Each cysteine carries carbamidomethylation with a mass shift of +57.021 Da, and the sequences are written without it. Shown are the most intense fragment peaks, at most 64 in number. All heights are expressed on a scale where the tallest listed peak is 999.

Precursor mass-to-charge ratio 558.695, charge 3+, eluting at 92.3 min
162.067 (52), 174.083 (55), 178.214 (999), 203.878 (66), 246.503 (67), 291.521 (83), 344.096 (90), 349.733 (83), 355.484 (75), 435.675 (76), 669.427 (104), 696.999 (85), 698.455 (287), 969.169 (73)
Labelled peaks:
349.73  y6++
669.43  b5
698.46  y6
What it could be:
#1 K[+114.0429]LLSLPPLPVITLR: 0.60

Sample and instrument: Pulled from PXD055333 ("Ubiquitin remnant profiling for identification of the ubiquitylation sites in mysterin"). Derived from Homo sapiens. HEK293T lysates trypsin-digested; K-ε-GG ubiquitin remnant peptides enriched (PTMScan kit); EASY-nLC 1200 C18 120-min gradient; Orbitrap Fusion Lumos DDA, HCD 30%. Conditions of this sample: strain: HEK293T; material: cells; genotype: mysterin RING finger and ATPase mutant (H4014N/K2426A/K2775A) overexpression; extract: K-ε-GG ubiquitin remnant peptide enrichment. The protease here was trypsin. Fragment spectra were generated by HCD and measured on Orbitrap Fusion Lumos.